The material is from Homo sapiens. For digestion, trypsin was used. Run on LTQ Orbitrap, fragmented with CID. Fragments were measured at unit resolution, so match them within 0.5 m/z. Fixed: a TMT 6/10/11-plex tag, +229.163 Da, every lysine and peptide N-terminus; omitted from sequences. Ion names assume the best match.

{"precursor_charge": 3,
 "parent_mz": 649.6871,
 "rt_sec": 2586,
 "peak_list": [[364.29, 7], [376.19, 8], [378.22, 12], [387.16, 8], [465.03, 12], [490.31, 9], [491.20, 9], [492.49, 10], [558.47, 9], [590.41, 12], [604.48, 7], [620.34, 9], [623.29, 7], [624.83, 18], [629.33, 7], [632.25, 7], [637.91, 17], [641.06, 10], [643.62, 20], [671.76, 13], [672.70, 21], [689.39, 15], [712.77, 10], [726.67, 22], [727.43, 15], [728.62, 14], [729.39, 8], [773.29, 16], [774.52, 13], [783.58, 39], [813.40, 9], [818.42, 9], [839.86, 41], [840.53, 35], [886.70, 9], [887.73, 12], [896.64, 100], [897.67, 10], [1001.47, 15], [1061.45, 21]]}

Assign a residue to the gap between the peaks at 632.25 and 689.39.
The difference is 57.14, which corresponds to glycine (G), residue mass 57.02.

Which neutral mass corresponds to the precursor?
1946.039 Da; that is (m/z − 1.00728) times 3.

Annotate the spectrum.
mz,ion
632.25,y5
689.39,y6 +G
818.42,y7 +E
1061.45,y9 +DQ
773.29,b5
1001.47,b7 +LD
726.67,b11(2+)
783.58,b12(2+) +I
839.86,b13(2+) +I
896.64,b14(2+) +L
364.29,y3-18
629.33,y11-18(2+)
643.62,precursor-18(3+)

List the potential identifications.
LTNNTLDQEGHIILH
Assignment confidence: very high, 99%